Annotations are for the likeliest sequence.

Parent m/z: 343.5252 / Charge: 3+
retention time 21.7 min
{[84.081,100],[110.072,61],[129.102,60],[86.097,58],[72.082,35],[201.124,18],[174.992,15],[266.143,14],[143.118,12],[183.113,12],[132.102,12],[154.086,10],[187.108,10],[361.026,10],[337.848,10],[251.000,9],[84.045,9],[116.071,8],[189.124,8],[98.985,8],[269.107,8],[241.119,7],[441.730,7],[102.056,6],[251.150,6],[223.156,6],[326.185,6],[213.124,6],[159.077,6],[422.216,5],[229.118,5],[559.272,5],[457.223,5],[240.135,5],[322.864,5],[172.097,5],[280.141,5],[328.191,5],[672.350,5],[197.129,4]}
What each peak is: 132.102 = y1 +L, 189.124 = y2 +G, 326.185 = y3 +H, 457.223 = y4 +M, 229.118 = y4^2+, 672.350 = y6 +SK, 441.730 = y8-H2O^2+, 240.135 = b2-H2O, 241.119 = b2-NH3, 337.848 = prec-NH3^3+, 72.082 = V immonium, 84.045 = E-H2O immonium, 84.081 = K-NH3 immonium, 86.097 = L/I immonium, 102.056 = E immonium, 110.072 = H immonium
First choice: KEVSKMHGL (0.99)
Modifications: none
Elemental formula: C44H77N13O13S
Mass error: +5.2 ppm
Cleavages seen: 5 of 8
Protein: Ras-like protein family member 11A (RASL11A, Q6T310)
Order not shown by the fragments: K1-V3, S4-K5

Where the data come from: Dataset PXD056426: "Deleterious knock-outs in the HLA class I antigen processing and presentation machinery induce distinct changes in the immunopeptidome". Sample from Homo sapiens. The study examines how knocking out single genes of the HLA class I antigen processing and presentation machinery (B2M, TAP1, TAP2, TAPBP, IRF2, PDIA3, ERAP1, GANAB, SPPL3, CANX, CALR) in isogenic HAP1 cells changes the presented immunopeptidome compared with wild type cells. Three biological replicates per clone were immunoprecipitated for HLA-I peptides and measured by DDA and DIA, alongside shotgun proteomics. HLA-I complexes immunoprecipitated with cross-linked W6/32 antibody from 10^8 cells, C18 desalting, iRT spike-in; Easy-nLC 1200 with 450 mm C18 column, 120 min gradient, Q Exactive HF-X, DDA Top20 and DIA. Sample details: strain: HAP1; material: cultured cells; extract: HLA class I immunopeptides (W6/32 immunoprecipitation). No protease step here; the peptides were measured undigested. Fragmentation was carried out by HCD.